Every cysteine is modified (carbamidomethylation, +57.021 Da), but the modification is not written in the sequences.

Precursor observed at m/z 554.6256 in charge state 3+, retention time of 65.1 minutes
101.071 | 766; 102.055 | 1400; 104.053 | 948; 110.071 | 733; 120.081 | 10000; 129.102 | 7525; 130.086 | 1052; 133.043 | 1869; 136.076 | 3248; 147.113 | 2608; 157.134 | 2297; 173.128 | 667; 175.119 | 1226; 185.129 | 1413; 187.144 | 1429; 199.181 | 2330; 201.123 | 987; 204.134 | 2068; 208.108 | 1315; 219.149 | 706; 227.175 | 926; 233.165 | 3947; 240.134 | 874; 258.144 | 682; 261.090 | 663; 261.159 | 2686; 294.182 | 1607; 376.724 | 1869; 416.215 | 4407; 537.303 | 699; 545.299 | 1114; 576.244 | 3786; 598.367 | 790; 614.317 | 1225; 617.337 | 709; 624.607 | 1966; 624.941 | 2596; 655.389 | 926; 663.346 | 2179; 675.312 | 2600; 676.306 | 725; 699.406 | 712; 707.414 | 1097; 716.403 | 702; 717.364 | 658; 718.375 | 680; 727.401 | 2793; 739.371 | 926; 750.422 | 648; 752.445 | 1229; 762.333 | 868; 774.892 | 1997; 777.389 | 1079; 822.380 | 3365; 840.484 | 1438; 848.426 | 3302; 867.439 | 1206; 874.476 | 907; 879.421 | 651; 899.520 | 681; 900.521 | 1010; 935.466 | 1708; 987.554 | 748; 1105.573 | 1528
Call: IADEKGIIFVCPDGK
P(correct): 0.99
Alternative assignments: -
Chemical formula: C74H120N18O23S
Calculated monoisotopic mass: 1660.8494 Da
Error: +3.3 ppm
Backbone bonds with an ion: 12 of 14
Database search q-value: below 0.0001
Measured neutral mass: 1660.855 Da
Order not shown by the fragments: D3-E4, P12-D13
Peaks accounted for:
101.071 | 766 <?>; 102.055 | 1400 <E immonium>; 104.053 | 948 <?>; 110.071 | 733 <?>; 120.081 | 10000 <F immonium>; 129.102 | 7525 <y1-H2O>; 130.086 | 1052 <y1-NH3>; 133.043 | 1869 <C(cam) immonium>; 136.076 | 3248 <?>; 147.113 | 2608 <y1>; 157.134 | 2297 <a2>; 173.128 | 667 <?>; 175.119 | 1226 <?>; 185.129 | 1413 <b2>; 187.144 | 1429 <?>; 199.181 | 2330 <internal-II-CO>; 201.123 | 987 <?>; 204.134 | 2068 <y2>; 208.108 | 1315 <?>; 219.149 | 706 <?>; 227.175 | 926 <internal-II>; 233.165 | 3947 <internal-IF-CO>; 240.134 | 874 <internal-EK-H2O>; 258.144 | 682 <internal-EK>; 261.090 | 663 <?>; 261.159 | 2686 <internal-IF>; 294.182 | 1607 <?>; 376.724 | 1869 <?>; 416.215 | 4407 <y4>; 537.303 | 699 <?>; 545.299 | 1114 <?>; 576.244 | 3786 <y5>; 598.367 | 790 <?>; 614.317 | 1225 <b6>; 617.337 | 709 <y11(2+)>; 624.607 | 1966 <?>; 624.941 | 2596 <?>; 655.389 | 926 <?>; 663.346 | 2179 <b12-H2O(2+)>; 675.312 | 2600 <y6>; 676.306 | 725 <?>; 699.406 | 712 <a7>; 707.414 | 1097 <?>; 716.403 | 702 <?>; 717.364 | 658 <?>; 718.375 | 680 <?>; 727.401 | 2793 <b7>; 739.371 | 926 <y13(2+)>; 750.422 | 648 <?>; 752.445 | 1229 <?>; 762.333 | 868 <?>; 774.892 | 1997 <y14(2+)>; 777.389 | 1079 <?>; 822.380 | 3365 <y7>; 840.484 | 1438 <b8>; 848.426 | 3302 <?>; 867.439 | 1206 <?>; 874.476 | 907 <?>; 879.421 | 651 <?>; 899.520 | 681 <?>; 900.521 | 1010 <?>; 935.466 | 1708 <y8>; 987.554 | 748 <b9>; 1105.573 | 1528 <y10>

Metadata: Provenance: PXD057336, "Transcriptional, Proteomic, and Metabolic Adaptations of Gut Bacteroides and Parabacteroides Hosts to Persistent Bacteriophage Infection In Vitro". Digestion was done with trypsin. The instrument was Orbitrap Exploris 480, and the fragmentation method was HCD.